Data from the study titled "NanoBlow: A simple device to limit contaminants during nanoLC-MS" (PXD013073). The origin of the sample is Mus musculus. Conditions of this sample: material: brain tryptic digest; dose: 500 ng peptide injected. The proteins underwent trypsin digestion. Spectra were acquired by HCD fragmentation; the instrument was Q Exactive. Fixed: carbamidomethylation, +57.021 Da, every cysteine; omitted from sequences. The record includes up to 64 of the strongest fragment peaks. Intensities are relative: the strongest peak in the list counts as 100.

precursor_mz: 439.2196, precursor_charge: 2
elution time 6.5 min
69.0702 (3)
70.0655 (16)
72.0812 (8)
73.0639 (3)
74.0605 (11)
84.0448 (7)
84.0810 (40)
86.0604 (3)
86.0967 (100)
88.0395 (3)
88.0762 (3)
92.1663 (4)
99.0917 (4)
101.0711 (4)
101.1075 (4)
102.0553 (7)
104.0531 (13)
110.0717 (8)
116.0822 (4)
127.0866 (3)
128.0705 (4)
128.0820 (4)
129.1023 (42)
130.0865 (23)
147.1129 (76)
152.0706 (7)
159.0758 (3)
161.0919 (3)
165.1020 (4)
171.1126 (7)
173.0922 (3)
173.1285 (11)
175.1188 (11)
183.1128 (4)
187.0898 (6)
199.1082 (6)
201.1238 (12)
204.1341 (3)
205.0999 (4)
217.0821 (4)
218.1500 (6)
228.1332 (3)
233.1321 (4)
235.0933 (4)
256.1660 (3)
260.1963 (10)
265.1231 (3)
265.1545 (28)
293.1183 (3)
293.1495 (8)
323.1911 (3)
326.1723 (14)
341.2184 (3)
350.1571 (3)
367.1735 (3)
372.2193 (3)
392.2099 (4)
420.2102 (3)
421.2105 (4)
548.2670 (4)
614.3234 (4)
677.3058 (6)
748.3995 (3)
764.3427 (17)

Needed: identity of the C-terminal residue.
K = lysine.

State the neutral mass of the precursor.
By the relation M = (m/z − 1.00728) × 2, M is 876.425 Da.

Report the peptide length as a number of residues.
It has 8 residues.

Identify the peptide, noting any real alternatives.
ISEQSDAK, 99%

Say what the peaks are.
147.1129 is y1 +K, 218.1500 is y2 +A, 420.2102 is y4 +SD, 548.2670 is y5 +Q, 677.3058 is y6 +E, 764.3427 is y7 +S, 201.1238 is b2 +IS, 129.1023 is y1-H2O, 130.0865 is y1-NH3, 183.1128 is b2-H2O, 173.1285 is a2, 217.0821 is internal SE, 84.0448 is imm E-H2O, 84.0810 is imm K-NH3, 86.0967 is imm L/I, 88.0395 is imm D, 101.0711 is imm Q, 101.1075 is imm K, 102.0553 is imm E

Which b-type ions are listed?
b2.